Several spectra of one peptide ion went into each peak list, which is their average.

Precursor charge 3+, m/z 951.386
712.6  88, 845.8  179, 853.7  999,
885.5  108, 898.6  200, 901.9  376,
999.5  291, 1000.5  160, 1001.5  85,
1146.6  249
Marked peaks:
mz,ion
712.6,y11++
853.7,b14++
999.5,y8
1000.5,y8 13C
1146.6,y9
Suggested sequence: NS(+79.97)VNTSDKENMENYFFDEDSMKK
Chance of being right: 20%
Alternatives: NSVNTS(+79.97)DKENMENYFFDEDSMKK, 20%; NSVNT(+79.97)SDKENMENYFFDEDSMKK, 10%

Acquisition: The analysed material came from Plasmodium falciparum. Fragmentation method: CID. Expect fragment mass errors of up to 0.5 m/z.